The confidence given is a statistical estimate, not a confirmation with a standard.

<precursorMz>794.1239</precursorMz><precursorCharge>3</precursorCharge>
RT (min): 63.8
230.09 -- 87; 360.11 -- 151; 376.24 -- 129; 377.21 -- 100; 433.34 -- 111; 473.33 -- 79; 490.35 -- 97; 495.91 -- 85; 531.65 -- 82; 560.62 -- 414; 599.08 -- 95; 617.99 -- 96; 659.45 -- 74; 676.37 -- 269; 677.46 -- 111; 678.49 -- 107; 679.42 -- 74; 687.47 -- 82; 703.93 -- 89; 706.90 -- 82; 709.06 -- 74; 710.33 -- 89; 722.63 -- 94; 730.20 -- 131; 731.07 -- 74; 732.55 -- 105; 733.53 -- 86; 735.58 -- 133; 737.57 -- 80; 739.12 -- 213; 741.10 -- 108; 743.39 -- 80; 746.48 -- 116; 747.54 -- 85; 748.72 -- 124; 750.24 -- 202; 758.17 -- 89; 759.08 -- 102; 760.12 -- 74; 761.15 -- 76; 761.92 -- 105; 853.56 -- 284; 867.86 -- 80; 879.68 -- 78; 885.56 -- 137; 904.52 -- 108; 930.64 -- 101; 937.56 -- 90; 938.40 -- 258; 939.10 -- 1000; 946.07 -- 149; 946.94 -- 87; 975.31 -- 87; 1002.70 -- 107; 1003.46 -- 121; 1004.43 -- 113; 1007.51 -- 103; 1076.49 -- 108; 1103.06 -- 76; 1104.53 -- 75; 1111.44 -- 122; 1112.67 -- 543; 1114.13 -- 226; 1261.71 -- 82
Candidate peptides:
- (+229.16)-FLADVELEDESLK(+229.16)GK(+229.16) (0.99)
Calculated monoisotopic mass: 2379.3506 Da | Precursor error: -0.3 ppm | Bond coverage: 9 of 14 | Precursor neutral mass: 2379.350 Da
Ions assigned:
560.62 → y6 2+
676.37 → b4
739.12 → y9 2+
946.07 → y13 2+
885.56 → y4-H2O
376.24 → y1
1003.46 → b14 2+
677.46 → b4 M+1
433.34 → y2
904.52 → b6
1002.70 → y14 2+
490.35 → b2
617.99 → y7 2+
495.91 → y5 2+
1261.71 → b9
473.33 → b2-NH3
659.45 → b4-NH3

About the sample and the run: Origin (species): Pelagomonas calceolata. Experimental condition: strain: CCMP1756; material: cells; medium: Aquil synthetic seawater; mixed conditions: iron replete, deplete and resupply at high and low light, day and night, plus pooled reference; fraction: 9. The digest was prepared with trypsin. Acquisition details: instrument LTQ Orbitrap Velos, fragmentation CID. Low-resolution MS/MS; allow 0.5 m/z on fragment masses.